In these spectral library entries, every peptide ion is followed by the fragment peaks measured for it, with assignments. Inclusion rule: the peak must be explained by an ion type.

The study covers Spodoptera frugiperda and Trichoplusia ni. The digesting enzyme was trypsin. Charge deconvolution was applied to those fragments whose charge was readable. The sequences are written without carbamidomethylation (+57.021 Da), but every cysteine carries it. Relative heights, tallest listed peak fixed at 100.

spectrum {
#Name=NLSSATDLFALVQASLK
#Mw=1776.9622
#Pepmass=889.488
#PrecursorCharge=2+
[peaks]
> m=200.1395;h=100 a2
> m=976.5823;h=76 y9
> m=228.1342;h=68 b2
> m=1305.7365;h=54 y12
> m=1550.8420;h=53 y15
> m=1463.8137;h=49 y14
> m=1204.6941;h=46 y11
> m=829.5159;h=45 y8
> m=645.3945;h=39 y6
> m=546.3242;h=25 y5
> m=758.4753;h=25 y7
> m=1089.6714;h=21 y10
> m=315.1664;h=18 b3
> m=418.2665;h=17 y4
> m=1376.7648;h=14 y13
> m=455.2257;h=8 b5-18
> m=211.1079;h=7 b2-17
> m=557.2546;h=7 b6-17
> m=384.1851;h=7 b4-18
> m=297.1562;h=5 b3-18
}
Est. probability: 0.99

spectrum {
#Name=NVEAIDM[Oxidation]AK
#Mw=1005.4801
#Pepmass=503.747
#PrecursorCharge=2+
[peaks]
> m=186.1239;h=100 a2
> m=793.3779;h=67 y7
> m=729.3776;h=50 y7-64
> m=664.3346;h=33 y6
> m=214.1187;h=23 b2
> m=600.3350;h=18 y6-64
> m=775.3671;h=18 y7-18
> m=480.2113;h=17 y4
> m=593.2969;h=15 y5
> m=365.1854;h=9 y3
> m=343.1613;h=7 b3
> m=416.2132;h=7 y4-64
> m=129.1022;h=5 y1-18
> m=529.2972;h=5 y5-64
> m=301.1876;h=5 y3-64
> m=147.1127;h=4 y1
}
Est. probability: 0.99